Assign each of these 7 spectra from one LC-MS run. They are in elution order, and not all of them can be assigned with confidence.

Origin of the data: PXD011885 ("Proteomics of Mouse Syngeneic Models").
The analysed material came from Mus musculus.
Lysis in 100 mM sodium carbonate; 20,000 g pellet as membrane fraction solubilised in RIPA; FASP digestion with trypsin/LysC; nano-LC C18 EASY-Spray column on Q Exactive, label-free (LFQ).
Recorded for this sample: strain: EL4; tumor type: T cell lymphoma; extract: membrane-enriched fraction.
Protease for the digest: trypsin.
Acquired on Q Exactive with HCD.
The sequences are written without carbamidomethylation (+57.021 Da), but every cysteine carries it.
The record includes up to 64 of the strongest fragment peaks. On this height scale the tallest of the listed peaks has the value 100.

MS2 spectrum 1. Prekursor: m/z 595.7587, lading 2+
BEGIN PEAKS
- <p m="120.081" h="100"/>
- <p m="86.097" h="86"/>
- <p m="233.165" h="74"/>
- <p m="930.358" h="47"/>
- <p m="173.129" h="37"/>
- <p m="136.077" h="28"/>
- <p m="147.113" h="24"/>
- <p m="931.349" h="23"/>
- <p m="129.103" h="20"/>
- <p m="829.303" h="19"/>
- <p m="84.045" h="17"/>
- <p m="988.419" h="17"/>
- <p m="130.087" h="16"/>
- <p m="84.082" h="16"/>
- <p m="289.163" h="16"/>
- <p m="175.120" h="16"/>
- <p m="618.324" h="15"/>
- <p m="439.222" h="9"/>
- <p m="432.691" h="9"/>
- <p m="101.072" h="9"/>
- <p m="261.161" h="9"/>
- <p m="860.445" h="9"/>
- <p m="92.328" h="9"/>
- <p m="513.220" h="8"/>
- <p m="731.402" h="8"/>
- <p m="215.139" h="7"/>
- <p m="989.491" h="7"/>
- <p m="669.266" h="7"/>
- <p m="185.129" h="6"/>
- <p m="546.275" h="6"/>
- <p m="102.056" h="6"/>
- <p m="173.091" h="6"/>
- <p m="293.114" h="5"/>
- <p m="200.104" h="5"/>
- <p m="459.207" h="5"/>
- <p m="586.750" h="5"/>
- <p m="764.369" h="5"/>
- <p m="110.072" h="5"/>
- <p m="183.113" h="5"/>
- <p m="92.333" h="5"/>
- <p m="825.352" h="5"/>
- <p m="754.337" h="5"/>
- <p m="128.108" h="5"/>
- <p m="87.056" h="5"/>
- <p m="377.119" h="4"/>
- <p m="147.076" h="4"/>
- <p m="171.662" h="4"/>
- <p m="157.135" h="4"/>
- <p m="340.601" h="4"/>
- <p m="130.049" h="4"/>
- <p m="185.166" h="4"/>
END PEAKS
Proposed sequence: FLTCDDYEK - near certain
Modifications: only the fixed ones; Cleavages seen: 5 of 8; Precursor neutral mass: 1189.503 Da
Fragment matches:
y(1) 147.113
y(3) 439.222
y(5) 669.266
y(6) 829.303
y(7) 930.358
b(2) 261.161
y(1)-18 129.103
y(1)-17 130.087
y(8)-18^2+ 513.220
a(2) 233.165
precursor-18^2+ 586.750
internal LT 215.139
internal YE 293.114
imm. E-18 84.045
imm. K-17 84.082
imm. L/I 86.097
imm. E 102.056
imm. F 120.081
imm. Y 136.077
Apparently also in the isolation window: VTEELLTDNR, 2+, precursor 595.31. Ions: y(1) 175.120, y(2) 289.163, b(4) 459.207, y(5) 618.324, y(7) 860.445, y(8) 989.491

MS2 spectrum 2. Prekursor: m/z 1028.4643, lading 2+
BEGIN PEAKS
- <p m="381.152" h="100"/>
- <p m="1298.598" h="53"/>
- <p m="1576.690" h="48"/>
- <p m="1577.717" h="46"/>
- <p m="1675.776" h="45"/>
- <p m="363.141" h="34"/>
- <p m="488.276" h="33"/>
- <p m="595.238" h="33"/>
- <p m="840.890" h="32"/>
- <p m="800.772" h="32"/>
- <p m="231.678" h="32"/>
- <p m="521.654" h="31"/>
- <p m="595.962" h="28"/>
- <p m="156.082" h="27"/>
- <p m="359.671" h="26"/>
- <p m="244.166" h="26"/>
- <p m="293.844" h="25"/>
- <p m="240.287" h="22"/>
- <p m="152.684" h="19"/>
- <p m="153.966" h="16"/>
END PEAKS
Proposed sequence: DQHVDYTWYESSGPFPK - very likely
Modifications: none; Cleavages seen: 5 of 16; Precursor neutral mass: 2054.914 Da
Fragment matches:
y(2) 244.166
y(11) 1298.598
y(13) 1576.690
y(14) 1675.776
b(3) 381.152
b(5) 595.238
b(3)-18 363.141

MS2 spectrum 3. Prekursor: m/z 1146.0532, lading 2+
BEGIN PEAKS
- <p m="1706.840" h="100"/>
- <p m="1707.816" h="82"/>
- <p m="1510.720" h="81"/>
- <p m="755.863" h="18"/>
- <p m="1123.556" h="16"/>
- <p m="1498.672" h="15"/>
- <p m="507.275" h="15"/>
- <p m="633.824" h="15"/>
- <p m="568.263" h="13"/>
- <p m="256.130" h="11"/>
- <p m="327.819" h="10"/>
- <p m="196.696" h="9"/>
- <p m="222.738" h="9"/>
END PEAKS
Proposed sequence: EEPSAAPVPSVAYEELDFQGR - toss-up
Precursor neutral mass: 2290.092 Da
Fragment matches:
y(4) 507.275
y(13) 1510.720
y(13)^2+ 755.863
y(15) 1706.840
internal PSA 256.130

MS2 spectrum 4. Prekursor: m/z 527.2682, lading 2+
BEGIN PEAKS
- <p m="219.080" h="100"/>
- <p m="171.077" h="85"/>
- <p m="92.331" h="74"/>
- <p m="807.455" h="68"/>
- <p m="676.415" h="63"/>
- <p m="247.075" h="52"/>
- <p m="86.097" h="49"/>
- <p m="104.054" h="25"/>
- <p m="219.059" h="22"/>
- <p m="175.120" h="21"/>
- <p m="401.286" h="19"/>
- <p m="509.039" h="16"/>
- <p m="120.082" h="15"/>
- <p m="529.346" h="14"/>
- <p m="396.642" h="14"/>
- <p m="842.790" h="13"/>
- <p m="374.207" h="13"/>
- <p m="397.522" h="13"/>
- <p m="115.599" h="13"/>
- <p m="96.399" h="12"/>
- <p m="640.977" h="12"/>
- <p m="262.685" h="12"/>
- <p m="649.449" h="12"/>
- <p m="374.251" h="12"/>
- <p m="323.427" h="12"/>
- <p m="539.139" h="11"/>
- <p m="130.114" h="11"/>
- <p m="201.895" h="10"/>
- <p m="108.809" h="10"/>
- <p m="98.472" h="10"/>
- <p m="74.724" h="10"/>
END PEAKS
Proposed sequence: DMMFQLLR - near certain
Modifications: none; Cleavages seen: 5 of 7; Precursor neutral mass: 1052.522 Da
Fragment matches:
y(1) 175.120
y(3) 401.286
y(4) 529.346
y(5) 676.415
y(6) 807.455
b(2) 247.075
a(2) 219.080
imm. L/I 86.097
imm. M 104.054
imm. F 120.082

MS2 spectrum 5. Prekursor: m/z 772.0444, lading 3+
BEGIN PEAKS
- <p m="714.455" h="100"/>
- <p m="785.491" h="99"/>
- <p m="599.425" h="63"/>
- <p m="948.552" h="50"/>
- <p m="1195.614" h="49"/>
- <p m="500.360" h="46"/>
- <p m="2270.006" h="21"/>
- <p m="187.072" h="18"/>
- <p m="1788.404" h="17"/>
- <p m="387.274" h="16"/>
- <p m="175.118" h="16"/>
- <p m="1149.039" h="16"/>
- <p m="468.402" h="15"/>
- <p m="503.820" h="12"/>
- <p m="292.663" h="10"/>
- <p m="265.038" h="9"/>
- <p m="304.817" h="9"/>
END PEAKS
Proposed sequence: GESLADSVQTMSCYADVIVLR - very likely
Modifications: only the fixed ones; Cleavages seen: 9 of 20; Precursor neutral mass: 2313.111 Da
Fragment matches:
y(1) 175.118
y(3) 387.274
y(4) 500.360
y(5) 599.425
y(6) 714.455
y(7) 785.491
y(8) 948.552
y(10) 1195.614
b(2) 187.072

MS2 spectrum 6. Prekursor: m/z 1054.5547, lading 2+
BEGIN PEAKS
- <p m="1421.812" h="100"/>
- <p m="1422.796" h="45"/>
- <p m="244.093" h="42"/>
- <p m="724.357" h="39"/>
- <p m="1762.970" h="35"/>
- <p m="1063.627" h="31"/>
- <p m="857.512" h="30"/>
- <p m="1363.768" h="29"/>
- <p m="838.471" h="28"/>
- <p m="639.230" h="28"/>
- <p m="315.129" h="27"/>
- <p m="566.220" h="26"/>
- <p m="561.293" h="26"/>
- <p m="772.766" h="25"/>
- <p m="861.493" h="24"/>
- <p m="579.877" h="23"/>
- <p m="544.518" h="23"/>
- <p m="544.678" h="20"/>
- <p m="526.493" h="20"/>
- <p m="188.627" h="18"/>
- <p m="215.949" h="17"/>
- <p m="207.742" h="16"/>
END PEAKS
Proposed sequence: DQASDGLSSALLILYLDSAR - very likely
Modifications: none; Cleavages seen: 6 of 19; Precursor neutral mass: 2107.095 Da
Fragment matches:
y(5) 561.293
y(6) 724.357
y(9) 1063.627
y(13) 1421.812
b(2) 244.093
b(3) 315.129

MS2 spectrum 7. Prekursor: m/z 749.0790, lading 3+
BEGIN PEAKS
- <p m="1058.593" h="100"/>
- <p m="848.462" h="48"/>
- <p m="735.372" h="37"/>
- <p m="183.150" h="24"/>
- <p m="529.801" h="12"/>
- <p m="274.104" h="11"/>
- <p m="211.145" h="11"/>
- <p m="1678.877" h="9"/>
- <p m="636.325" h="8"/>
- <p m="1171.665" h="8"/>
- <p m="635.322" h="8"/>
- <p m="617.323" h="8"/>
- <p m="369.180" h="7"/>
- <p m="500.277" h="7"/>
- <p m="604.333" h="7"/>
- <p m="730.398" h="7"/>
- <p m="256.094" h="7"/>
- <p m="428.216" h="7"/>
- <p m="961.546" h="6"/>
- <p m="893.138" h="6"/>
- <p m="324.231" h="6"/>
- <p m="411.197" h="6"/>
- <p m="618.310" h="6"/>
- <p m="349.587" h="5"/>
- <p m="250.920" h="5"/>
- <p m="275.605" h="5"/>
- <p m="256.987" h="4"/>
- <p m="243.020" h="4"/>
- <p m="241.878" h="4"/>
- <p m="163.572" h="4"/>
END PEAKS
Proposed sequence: GDTLLQALDFLPLLMQTVEK - very likely
Modifications: none; Cleavages seen: 8 of 19; Precursor neutral mass: 2244.215 Da
Fragment matches:
y(5) 604.333
y(6) 735.372
y(7) 848.462
y(8) 961.546
y(9) 1058.593
y(9)^2+ 529.801
y(10) 1171.665
b(3) 274.104
b(5) 500.277
b(3)-18 256.094
b(4)-18 369.180
internal LP-28 183.150
internal LP 211.145
internal LPL 324.231
internal QALD 428.216